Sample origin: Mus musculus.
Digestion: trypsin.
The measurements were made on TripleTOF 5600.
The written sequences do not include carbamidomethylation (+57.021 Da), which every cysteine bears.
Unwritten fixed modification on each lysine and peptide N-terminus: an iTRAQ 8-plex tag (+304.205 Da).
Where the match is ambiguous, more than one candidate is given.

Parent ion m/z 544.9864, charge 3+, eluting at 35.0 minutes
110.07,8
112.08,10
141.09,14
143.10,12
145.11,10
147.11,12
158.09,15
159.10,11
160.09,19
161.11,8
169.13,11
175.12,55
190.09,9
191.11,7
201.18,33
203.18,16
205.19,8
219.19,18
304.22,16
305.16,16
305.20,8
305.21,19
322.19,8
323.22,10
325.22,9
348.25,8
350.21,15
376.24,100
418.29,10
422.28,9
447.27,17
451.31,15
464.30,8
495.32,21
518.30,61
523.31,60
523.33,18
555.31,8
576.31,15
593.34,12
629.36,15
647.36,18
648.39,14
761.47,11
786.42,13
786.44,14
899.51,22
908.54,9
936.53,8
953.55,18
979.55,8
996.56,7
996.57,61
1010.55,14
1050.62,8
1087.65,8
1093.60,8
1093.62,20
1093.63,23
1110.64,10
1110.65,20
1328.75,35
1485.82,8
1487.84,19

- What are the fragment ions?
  {"imm. R-17": 112.08, "y1-17": 158.09, "y1": 175.12, "y2-17": 305.16, "intact tag": 305.21, "y2": 322.19, "a1": 348.25, "b1": 376.24, "a2": 495.32, "y4": 518.30, "b2": 523.31, "int. PPLRE": 593.34, "y10(2+)": 629.36, "y5": 647.36, "y6-17": 786.42, "y7-17": 899.51, "y8-17": 996.56, "y9-17": 1093.62, "y9": 1110.65}

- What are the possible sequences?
  AFPPLREPVFR
Confidence: 99%

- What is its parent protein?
  Small ribosomal subunit protein mS23 (Mrps23, Q8VE22), residues 37 to 47.

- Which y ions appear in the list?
  y1, y2, y4, y5, y9 and y10.

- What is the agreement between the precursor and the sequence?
  The expected m/z is 544.9891, making the error -4.9 ppm.